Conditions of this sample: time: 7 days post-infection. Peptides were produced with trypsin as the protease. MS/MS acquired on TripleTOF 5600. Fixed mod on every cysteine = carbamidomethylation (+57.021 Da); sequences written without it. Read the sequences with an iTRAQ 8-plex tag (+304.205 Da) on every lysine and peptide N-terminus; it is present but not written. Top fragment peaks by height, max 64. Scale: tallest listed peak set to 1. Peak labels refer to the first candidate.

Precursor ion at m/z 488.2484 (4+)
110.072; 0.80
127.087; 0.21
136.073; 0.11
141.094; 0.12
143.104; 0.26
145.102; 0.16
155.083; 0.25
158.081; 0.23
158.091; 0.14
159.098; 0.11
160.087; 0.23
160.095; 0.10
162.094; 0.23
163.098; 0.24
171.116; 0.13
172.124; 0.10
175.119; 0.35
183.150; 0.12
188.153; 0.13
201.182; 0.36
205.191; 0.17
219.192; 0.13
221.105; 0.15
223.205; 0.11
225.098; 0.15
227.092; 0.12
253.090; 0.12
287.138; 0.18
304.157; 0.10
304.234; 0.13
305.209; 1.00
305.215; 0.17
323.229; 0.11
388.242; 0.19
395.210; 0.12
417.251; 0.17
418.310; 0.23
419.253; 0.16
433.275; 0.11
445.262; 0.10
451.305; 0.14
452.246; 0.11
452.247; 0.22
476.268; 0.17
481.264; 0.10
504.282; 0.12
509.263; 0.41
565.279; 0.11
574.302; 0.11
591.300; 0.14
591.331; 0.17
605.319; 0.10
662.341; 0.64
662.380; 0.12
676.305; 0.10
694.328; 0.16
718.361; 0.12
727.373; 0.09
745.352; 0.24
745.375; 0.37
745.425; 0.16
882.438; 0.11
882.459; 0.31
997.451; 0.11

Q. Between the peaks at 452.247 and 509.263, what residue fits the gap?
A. The spacing of 57.016 matches glycine (G), whose residue mass is 57.021.

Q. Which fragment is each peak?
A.
y1 +R: 175.119
y2 +E: 304.157
y3 +I: 417.251
y4 +S: 504.282
y5 +S: 591.300
y6 +A: 662.341
b1 +M(+15.99): 452.247
b2 +G: 509.263
y1-NH3: 158.091
y2-NH3: 287.138
y7-CH4SO: 745.375
y8-CH4SO: 882.438
a2: 481.264
imm. H: 110.072
tag ion: 305.209

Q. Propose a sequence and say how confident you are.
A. M(+15.99)GPLGLDHM(+15.99)ASSIER (prob. 99%)

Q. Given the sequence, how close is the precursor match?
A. The computed m/z is 488.2486; the error is therefore -0.4 ppm.